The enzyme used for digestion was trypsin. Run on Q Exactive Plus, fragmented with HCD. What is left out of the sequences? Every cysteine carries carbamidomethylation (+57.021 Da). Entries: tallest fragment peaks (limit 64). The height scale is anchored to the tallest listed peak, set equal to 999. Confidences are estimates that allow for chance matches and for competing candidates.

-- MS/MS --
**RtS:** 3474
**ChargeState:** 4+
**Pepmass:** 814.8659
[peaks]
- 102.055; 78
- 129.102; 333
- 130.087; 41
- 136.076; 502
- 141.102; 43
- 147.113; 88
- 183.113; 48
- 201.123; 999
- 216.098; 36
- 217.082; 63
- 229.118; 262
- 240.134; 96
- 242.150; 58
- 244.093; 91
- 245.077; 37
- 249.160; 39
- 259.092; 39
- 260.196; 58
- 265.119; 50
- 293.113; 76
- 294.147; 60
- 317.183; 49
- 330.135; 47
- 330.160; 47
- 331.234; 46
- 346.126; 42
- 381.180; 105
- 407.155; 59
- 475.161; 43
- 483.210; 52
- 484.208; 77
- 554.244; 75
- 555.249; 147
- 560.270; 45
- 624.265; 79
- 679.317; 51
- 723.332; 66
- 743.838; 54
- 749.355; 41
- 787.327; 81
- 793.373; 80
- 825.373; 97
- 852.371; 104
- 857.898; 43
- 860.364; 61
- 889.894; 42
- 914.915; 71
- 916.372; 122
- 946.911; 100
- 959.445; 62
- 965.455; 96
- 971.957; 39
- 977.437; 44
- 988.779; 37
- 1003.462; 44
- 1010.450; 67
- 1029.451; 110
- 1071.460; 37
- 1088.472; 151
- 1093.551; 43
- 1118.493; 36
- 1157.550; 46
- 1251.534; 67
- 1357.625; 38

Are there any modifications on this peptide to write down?
Affirmative: oxidation on M25.

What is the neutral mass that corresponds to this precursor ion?
Computed: 3255.434 Da. Method: (m/z − 1.00728) × 4.

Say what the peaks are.
E immonium (102.055), y1-H2O (129.102), y1-NH3 (130.087), Y immonium (136.076), y1 (147.113), a2 (201.123), int NE-CO (216.098), int TD (217.082), b2 (229.118), int NE (244.093), int DE (245.077), int EE (259.092), int EY-CO (265.119), int EY (293.113), y2 (294.147), y3-CH4SO (317.183), b3 (330.160), int TDE (346.126), y3 (381.180), int NEY (407.155), y5-CH4SO (560.270), y5 (624.265), y11²⁺ (679.317), y6-CH4SO (723.332), y12²⁺ (743.838), y6 (787.327), y13-CH4SO²⁺ (793.373), y13²⁺ (825.373), y7-CH4SO (852.371), y14²⁺ (889.894), y15-CH4SO²⁺ (914.915), y7 (916.372), y15²⁺ (946.911), y8-CH4SO (965.455), y16²⁺ (1003.462), y8 (1029.451), b9 (1088.472), y9-CH4SO (1093.551), y9 (1157.550), b10 (1251.534), y11 (1357.625)

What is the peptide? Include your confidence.
DLTDEEKQEYLNEYEAEKIEYNESM(ox)K, secure, 99%

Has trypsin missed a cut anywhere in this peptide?
Yes; the enzyme missed 2, after K7 and K18.